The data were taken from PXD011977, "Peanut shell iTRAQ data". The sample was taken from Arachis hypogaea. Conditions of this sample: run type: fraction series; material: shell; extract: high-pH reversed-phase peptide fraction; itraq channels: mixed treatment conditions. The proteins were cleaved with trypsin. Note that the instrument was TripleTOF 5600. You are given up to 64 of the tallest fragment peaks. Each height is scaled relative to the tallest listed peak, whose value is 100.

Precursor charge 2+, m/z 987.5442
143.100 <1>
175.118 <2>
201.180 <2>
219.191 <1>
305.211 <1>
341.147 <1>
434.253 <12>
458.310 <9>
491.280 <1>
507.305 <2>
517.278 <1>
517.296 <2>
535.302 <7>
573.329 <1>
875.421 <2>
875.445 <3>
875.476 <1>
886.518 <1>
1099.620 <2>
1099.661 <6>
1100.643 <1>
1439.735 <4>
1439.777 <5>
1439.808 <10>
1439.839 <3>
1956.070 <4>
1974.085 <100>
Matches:
#1 [+304.2054]-ETPQDTIQALDVALR [strong, 90%]
Molecular formula: C78[13C]7H144N23[15N]O29
Theoretical neutral mass: 1973.0736 Da
Bonds covered: 6 of 14
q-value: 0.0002
Measured neutral mass: 1973.074 Da
Peak identities:
  175.118 y1
  305.211 intact tag
  341.147 internal PQD
  434.253 b1
  458.310 y4
  507.305 a2
  517.296 b2-H2O
  535.302 b2
  573.329 y5
  875.445 b5
  1099.661 y10
  1439.777 y13
  1974.085 precursor